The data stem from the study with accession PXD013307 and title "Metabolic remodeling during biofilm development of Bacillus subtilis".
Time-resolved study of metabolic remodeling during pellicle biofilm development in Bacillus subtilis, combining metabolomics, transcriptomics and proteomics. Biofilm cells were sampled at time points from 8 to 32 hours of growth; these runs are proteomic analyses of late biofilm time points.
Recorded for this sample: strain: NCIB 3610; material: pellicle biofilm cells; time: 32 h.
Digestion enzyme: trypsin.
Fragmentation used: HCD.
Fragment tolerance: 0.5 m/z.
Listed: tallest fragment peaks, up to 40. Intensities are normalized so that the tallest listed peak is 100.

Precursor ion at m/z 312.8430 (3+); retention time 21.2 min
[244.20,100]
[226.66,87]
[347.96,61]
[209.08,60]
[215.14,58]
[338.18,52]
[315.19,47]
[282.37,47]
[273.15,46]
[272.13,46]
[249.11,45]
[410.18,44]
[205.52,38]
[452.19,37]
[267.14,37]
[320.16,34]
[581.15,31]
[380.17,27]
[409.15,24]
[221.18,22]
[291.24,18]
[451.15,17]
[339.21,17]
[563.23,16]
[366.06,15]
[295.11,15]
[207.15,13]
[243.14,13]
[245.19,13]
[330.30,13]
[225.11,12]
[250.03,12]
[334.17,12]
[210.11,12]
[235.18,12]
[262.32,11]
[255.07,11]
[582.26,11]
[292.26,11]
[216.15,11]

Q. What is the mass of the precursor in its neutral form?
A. Using (m/z − 1.00728) × 3, the mass is 935.507 Da.

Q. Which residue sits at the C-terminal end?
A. Residue: lysine (K).

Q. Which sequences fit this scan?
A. ELLEHAPK (confident, 98%)

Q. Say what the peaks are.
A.
215.14 a2
225.11 b2-H2O
226.66 y4++
243.14 b2 or b4++
244.20 y2
291.24 y5++
315.19 y3
347.96 y6++
452.19 y4
581.15 y5
582.26 y5 M+1

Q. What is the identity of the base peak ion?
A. m/z 244.20 corresponds to y2, i.e. the last 2 residues (PK), charge 1+.

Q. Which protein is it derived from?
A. Probable 2-ketogluconate reductase (yvcT, O32264), residues 62 to 69.

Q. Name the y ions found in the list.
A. y2, y3, y4, y5 and y6.

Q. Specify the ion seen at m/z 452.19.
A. Ion y4 is the peak at m/z 452.19: the last 4 residues (HAPK), charge 1+.